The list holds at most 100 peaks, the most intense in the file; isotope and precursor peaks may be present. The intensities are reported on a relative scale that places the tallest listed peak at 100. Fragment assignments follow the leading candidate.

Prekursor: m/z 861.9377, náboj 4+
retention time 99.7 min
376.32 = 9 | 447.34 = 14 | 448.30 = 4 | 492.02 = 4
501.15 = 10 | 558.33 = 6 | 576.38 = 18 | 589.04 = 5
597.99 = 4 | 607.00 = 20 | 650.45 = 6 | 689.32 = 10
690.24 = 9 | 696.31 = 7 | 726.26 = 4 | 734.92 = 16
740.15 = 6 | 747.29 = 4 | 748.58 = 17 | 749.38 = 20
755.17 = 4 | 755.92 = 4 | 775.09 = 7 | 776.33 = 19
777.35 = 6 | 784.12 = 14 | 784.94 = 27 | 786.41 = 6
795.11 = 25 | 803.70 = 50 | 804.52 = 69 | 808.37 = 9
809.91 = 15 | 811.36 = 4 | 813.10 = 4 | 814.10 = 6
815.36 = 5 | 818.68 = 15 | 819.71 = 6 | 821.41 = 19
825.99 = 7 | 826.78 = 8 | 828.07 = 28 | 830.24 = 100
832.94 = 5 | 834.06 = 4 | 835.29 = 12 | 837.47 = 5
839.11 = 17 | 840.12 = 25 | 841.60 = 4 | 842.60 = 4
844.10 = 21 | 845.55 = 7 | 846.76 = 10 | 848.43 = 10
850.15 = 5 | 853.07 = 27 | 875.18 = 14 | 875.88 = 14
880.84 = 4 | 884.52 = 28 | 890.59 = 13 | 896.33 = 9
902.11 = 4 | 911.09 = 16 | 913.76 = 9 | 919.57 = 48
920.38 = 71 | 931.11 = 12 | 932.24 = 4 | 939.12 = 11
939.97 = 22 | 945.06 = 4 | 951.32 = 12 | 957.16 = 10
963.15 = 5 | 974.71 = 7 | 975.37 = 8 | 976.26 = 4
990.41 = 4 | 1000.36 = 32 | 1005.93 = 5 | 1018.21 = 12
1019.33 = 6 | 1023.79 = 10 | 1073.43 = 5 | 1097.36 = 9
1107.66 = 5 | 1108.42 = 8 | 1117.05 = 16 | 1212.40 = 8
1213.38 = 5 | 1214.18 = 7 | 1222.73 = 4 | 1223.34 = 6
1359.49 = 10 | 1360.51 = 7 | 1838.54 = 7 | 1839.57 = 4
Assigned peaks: 376.32 is y1 +K(tmt); 447.34 is y2 +A; 576.38 is y3 +E; 689.32 is y4 +L; 776.33 is y5 +S; 1212.40 is y9; 607.00 is y9²⁺; 896.33 is y15²⁺; 939.97 is y16²⁺ +S; 975.37 is y17²⁺ +A; 809.91 is y21³⁺; 1359.49 is b11; 828.07 is b14²⁺ +HAS; 884.52 is b15²⁺ +L; 920.38 is b16²⁺ +A; 1073.43 is b19²⁺ +PPL; 1117.05 is b20²⁺ +S; 1223.34 is b22²⁺ +PD; 890.59 is b24³⁺ +HS; 845.55 is y6-H2O; 786.41 is b6-NH3; 911.09 is b16-H2O²⁺; 839.11 is y22³⁺ or y14²⁺; 957.16 is b26³⁺ or y26-H2O³⁺; 1000.36 is y7 or b27³⁺; 1097.36 is b9-H2O or y8-H2O; 448.30 is y2+i; 777.35 is y5+i; 1213.38 is y9+i; 1360.51 is b11+i
ID: (tmt)-QEASTGQSPEDHASLAPPLSPDHSSLEAK(tmt) - 0.99
Formula: C141[13C]8H236N38[15N]2O53 | Precursor error: +0.2 ppm | Matched intensity: 35% | Bonds covered: 15 of 28 | Source protein: Nestin (NES, P48681) | Protein positions: 452-480 | Neutral mass: 3443.722 Da | Order not shown by the fragments: Q1-S8, P9-D11, P17-L19, P21-D22, H23-S24

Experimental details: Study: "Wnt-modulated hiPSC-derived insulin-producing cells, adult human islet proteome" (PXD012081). Source organism: Homo sapiens. Sample conditions: run type: fraction series; material: hiPSC-derived pancreatic endocrine cells and adult pancreatic islets (mixed in TMT pool); extract: basic pH reversed-phase peptide fraction. Digest: trypsin. How were the spectra acquired? On Orbitrap Fusion, using CID. Low-resolution MS/MS; allow 0.5 m/z on fragment masses.